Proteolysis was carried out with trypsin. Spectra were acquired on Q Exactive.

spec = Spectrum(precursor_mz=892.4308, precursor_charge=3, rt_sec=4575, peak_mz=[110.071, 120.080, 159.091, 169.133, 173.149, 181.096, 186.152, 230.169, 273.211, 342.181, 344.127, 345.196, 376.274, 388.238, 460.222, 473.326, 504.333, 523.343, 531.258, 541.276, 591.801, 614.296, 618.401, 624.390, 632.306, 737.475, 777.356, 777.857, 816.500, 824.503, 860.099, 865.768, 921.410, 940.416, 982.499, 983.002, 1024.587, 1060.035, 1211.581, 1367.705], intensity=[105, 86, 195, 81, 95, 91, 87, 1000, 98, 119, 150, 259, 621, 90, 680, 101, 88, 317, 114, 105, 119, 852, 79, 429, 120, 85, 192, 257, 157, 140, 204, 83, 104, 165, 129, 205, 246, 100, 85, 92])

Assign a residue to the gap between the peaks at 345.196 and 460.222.
The peaks are 115.026 apart, matching aspartate (D) with residue mass 115.027.

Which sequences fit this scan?
(+229.16)-DDAT(+79.97)PVRDEPMDAESITFK(+229.16)
P(correct): 99%

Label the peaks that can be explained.
376.274 y1, 523.343 y2, 624.390 y3, 737.475 y4, 824.503 y5, 1024.587 y7, 1367.705 y10, 982.499 y15++, 345.196 b1, 460.222 b2, 531.258 b3, 614.296 b4-H3PO4, 541.276 b8-H3PO4++, 777.356 b12-H3PO4++, 344.127 int. PMD, 120.080 imm F, 230.169 whole tag, 777.857 b12-H3PO4++ isotope, 983.002 y15++ isotope

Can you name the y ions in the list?
y1, y2, y3, y4, y5, y7, y10 and y15.